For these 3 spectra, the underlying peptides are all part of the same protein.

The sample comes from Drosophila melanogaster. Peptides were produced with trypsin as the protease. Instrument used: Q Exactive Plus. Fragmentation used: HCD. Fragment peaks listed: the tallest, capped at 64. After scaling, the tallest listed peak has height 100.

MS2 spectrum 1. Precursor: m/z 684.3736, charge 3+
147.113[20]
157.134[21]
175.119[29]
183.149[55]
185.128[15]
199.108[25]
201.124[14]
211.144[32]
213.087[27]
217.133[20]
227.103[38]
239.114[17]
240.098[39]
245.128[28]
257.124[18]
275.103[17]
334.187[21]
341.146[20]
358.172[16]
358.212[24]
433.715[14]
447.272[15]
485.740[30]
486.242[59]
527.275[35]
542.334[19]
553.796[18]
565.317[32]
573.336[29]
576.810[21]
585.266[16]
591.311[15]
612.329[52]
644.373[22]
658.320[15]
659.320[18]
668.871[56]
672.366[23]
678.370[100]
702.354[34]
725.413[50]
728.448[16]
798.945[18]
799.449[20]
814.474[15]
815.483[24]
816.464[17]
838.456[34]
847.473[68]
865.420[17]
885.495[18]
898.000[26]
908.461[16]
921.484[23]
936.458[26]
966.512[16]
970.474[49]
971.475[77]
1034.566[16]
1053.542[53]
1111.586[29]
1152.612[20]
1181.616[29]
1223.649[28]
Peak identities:
ion	m/z
y1 +R	175.119
y5	573.336
y6 +A	644.373
y8 +GH	838.456
y9 +Q	966.512
y10 +S	1053.542
y10 2+	527.275
y11 +V	1152.612
y11 2+	576.810
y12 +A	1223.649
y12 2+	612.329
y13 2+ +L	668.871
y14 2+ +L	725.413
y15 2+ +F	798.945
y16 2+ +P	847.473
y16 3+	565.317
y17 2+ +T	898.000
b2 +QQ	257.124
b3 +T	358.172
b2-H2O	239.114
b2-NH3	240.098
b3-NH3	341.146
b5-NH3	585.266
prec-H2O 3+	678.370
internal-LA-CO	157.134
internal-LA	185.128
internal-TP	199.108
internal-PF-CO	217.133
internal-PF	245.128
internal-PFL	358.212
internal-PFLLA	542.334
y15 2+ isotope	799.449
Top hit: QQTPFLLAVSQGHAGVIER
Confidence: secure

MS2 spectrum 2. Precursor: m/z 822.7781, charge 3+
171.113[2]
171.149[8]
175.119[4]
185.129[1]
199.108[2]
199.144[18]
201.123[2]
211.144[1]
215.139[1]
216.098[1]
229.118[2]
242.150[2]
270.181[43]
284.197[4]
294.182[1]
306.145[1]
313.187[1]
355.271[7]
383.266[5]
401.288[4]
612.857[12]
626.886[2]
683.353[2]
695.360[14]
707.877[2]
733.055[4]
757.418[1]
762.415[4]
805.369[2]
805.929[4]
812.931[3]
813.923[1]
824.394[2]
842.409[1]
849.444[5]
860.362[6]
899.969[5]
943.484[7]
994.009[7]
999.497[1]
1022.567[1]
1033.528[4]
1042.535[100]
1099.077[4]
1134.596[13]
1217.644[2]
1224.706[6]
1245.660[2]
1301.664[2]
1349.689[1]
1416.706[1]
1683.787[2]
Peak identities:
ion	m/z
y1 +R	175.119
y3 +LL	401.288
y7	757.418
y11	1224.706
y11 2+	612.857
y14 2+ +PSD	762.415
y15 2+ +S	805.929
y16 2+ +S	849.444
y17 2+ +T	899.969
y18 2+ +S	943.484
y19 2+ +T	994.009
y20 2+ +P	1042.535
y21 2+ +L	1099.077
y21 3+	733.055
y22 2+ +A	1134.596
b2 +VV	199.144
b3 +A	270.181
b4 +L	383.266
b21 2+	1033.528
a2	171.149
a4	355.271
internal-VA	171.113
internal-AL	185.129
internal-PT	199.108
internal-DL-CO	201.123
internal-LP	211.144
internal-DL	229.118
internal-VAL	284.197
Top hit: VVALPTSTSSPSDPTRLPSGDLLR
Confidence: secure

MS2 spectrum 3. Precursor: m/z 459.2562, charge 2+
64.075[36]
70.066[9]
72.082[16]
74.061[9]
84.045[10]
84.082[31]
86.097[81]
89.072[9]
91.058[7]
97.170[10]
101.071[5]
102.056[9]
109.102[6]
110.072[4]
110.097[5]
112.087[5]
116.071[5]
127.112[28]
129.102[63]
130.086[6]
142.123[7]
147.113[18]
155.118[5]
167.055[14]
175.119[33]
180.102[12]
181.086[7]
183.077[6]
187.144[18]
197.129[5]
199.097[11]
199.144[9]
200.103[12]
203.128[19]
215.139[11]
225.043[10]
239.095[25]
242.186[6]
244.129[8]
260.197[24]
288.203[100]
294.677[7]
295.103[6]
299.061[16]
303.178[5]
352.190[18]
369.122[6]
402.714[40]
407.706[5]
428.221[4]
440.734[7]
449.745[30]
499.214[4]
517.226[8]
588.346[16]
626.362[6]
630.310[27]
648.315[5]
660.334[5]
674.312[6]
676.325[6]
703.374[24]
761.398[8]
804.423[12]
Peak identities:
ion	m/z
y1 +R	175.119
y2 +I	288.203
y5 +KGD	588.346
y5 2+	294.677
y6 +D	703.374
y6 2+	352.190
y7 +T	804.423
y7 2+	402.714
b2 +IT	215.139
b6	630.310
b2-H2O	197.129
a2	187.144
Imm-T	74.061
Imm-K-NH3	84.082
Imm-L/I	86.097
Imm-R-NH3	112.087
Top hit: ITDKGDIR
Confidence: probable

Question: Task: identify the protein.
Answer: RING-type E3 ubiquitin transferase (mib2, Q9VJ14).

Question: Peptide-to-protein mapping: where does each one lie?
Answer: ITDKGDIR (295-302), QQTPFLLAVSQGHAGVIER (665-683), VVALPTSTSSPSDPTRLPSGDLLR (968-991).

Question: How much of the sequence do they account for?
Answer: 5% of the sequence (51 out of 1049 residues).